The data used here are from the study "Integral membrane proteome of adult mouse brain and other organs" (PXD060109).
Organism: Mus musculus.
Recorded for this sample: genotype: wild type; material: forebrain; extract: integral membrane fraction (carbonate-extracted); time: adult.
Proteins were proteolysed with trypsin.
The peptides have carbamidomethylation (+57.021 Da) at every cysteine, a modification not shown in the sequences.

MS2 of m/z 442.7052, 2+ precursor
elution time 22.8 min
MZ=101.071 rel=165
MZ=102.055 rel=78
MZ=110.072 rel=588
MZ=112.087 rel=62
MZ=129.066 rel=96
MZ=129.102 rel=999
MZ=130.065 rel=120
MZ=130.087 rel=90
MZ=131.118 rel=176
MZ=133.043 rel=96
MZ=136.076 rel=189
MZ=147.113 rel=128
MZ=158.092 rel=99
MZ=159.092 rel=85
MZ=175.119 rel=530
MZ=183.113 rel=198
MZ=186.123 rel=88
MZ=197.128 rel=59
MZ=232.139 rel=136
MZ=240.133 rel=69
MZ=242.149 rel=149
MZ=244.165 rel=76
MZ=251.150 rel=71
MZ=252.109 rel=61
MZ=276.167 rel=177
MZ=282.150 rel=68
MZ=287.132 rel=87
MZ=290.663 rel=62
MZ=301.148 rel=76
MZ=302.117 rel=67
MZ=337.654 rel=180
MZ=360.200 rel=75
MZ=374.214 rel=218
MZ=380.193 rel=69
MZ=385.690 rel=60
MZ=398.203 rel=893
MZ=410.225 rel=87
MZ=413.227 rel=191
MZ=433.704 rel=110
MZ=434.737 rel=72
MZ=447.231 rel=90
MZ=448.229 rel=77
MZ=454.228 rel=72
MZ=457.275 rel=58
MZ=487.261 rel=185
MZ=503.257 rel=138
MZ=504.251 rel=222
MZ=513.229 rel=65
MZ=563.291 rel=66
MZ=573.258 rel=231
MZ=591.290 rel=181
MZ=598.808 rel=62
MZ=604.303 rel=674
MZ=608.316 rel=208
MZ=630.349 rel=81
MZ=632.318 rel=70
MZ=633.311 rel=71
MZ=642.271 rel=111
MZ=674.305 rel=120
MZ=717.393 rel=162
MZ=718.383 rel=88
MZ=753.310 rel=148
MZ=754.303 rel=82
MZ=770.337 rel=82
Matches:
1. [-17.0265]-QVTCHTR	99%
PTMs: cyclisation to pyroglutamate on the N-terminus; Molecular formula: C35H57N13O12S; Precursor error: -1.3 ppm; Bonds covered: 5 of 6; Source protein: Ubiquitin carboxyl-terminal hydrolase 30 (Usp30, Q3UN04); Protein positions: 202-208
Fragment annotation:
- Imm-Q, 101.071
- Imm-H, 110.072
- Imm-R-NH3, 112.087
- Imm-C(cam), 133.043
- y1-NH3, 158.092
- y1, 175.119
- a2, 183.113
- y2, 276.167
- y4++, 287.132
- y5++, 337.654
- y3, 413.227
- precursor-H2O++, 433.704
- y4, 573.258
- y5, 674.305
Apparently also in the isolation window: AKDWGSSSGSQGR [z=3] - y2 232.139, y3 360.200, y4 447.231, y5 504.251, y6 591.290